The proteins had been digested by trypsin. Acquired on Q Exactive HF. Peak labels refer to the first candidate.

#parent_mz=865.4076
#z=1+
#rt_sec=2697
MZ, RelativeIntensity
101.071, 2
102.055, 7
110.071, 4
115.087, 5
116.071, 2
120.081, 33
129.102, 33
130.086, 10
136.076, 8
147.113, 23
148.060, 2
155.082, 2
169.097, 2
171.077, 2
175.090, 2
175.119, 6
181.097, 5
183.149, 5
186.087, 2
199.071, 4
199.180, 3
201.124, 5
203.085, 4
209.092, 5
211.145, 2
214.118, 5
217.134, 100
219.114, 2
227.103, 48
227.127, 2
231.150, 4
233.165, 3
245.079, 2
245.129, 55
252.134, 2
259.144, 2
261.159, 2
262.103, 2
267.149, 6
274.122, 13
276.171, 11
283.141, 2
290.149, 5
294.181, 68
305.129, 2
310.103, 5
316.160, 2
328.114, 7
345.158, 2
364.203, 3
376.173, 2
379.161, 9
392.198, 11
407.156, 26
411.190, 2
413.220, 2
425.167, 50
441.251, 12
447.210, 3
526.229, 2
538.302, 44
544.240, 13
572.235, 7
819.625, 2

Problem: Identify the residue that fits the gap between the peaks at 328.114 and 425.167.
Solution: Gap: 97.053 | Match: proline (P) | Residue mass: 97.053

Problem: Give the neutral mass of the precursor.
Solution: Neutral mass: 864.400 Da; formula: (m/z − 1.00728) × 1.

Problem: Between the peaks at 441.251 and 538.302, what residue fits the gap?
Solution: They sit 97.051 apart, and that matches proline (P) (residue mass 97.053).

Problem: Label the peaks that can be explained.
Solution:
* 294.18 = y2
* 425.17 = b4
* 538.30 = y4
* 120.08 = Imm-F
* 129.10 = y1-18
* 407.16 = b4-18
* 147.11 = y1
* 544.24 = a5
* 441.25 = y3
* 276.17 = y2-18
* 392.20 = int. PFF
* 102.06 = Imm-E
* 328.11 = b3
* 572.24 = b5
* 199.07 = b2
* 101.07 = Imm-Q
* 171.08 = a2

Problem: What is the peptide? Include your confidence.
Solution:
1. (pyro)-QSEPFFK (99%)

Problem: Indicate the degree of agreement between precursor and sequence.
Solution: Calculation gives m/z 865.4090, hence an error of -1.7 ppm.

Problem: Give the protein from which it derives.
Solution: Glucose-6-phosphate 1-dehydrogenase 2 (G6pd2, P97324), residues 83 to 89; the same sequence is also encoded elsewhere (other genes: 1).

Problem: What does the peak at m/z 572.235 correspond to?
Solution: m/z 572.235 is labelled b5, which refers to the first 5 residues (QSEPF), charge 1+.

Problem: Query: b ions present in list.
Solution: b2, b3, b4 and b5.